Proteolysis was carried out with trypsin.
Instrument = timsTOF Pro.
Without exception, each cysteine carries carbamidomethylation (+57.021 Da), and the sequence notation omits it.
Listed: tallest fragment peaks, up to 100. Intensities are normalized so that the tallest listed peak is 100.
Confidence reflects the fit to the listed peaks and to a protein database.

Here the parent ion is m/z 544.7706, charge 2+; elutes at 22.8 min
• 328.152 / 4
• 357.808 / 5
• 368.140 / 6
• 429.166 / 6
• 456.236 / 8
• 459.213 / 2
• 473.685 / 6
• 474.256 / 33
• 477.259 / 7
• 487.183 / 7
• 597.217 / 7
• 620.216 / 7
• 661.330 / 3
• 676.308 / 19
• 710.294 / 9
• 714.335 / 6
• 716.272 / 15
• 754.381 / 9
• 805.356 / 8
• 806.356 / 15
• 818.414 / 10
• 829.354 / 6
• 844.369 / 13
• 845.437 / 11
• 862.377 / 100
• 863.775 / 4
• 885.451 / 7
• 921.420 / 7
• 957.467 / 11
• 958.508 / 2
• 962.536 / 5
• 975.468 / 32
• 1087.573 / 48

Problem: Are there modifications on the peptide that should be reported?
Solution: The answer is no.

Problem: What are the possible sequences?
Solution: LLGESDPETK [almost certain, 99%]

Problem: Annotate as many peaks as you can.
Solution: {"int PET": 328.152, "y4": 474.256, "y6": 676.308, "y7": 805.356, "y8-18": 844.369, "y8": 862.377, "y9": 975.468}